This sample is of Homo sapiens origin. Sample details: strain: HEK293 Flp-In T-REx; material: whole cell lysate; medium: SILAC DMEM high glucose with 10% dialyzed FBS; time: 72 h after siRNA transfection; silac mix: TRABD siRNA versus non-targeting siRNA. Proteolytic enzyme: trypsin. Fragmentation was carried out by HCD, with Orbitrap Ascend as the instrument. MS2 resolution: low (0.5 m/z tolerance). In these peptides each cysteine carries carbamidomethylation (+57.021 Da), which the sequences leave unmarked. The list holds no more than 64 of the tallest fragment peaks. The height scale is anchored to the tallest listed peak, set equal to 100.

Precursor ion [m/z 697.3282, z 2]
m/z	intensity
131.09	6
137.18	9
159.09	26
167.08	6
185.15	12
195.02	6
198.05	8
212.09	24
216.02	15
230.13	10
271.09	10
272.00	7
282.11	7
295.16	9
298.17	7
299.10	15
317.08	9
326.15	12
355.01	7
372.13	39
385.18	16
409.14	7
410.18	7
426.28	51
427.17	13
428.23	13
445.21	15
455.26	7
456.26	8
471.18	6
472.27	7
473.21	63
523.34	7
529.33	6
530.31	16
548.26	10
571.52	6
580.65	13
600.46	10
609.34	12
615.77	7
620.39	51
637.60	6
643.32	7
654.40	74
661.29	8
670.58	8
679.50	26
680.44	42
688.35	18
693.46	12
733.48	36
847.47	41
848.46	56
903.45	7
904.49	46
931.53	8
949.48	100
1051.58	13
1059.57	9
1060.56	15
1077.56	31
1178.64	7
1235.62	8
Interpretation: TGGTQTDLFTCGK[Label:13C(6)15N(2)]
Match confidence: 99%
Modified residues: a heavy SILAC label on K13 | Formula: C51[13C]6H92N14[15N]2O22S | Error: -1.2 ppm | Bonds covered: 10 of 12 | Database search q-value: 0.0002 | Order not shown by the fragments: T1-G2, G12-K13
Matched peaks: 131.09 -> a2; 137.18 -> y1-H2O; 159.09 -> b2; 198.05 -> b3-H2O; 212.09 -> y2; 216.02 -> b3; 299.10 -> b4-H2O; 317.08 -> b4; 372.13 -> y3; 428.23 -> b5-NH3; 445.21 -> b5; 455.26 -> y4-H2O; 456.26 -> y4-NH3; 473.21 -> y4; 529.33 -> b6-NH3; 530.31 -> y9-H2O^2+; 609.34 -> y11-H2O^2+; 620.39 -> y5; 643.32 -> b7-H2O; 661.29 -> b7; 688.35 -> p-H2O^2+; 733.48 -> y6; 848.46 -> y7; 903.45 -> b9-H2O; 931.53 -> y8-H2O; 949.48 -> y8; 1059.57 -> y9-H2O; 1060.56 -> y9-NH3; 1077.56 -> y9; 1178.64 -> y10; 1235.62 -> y11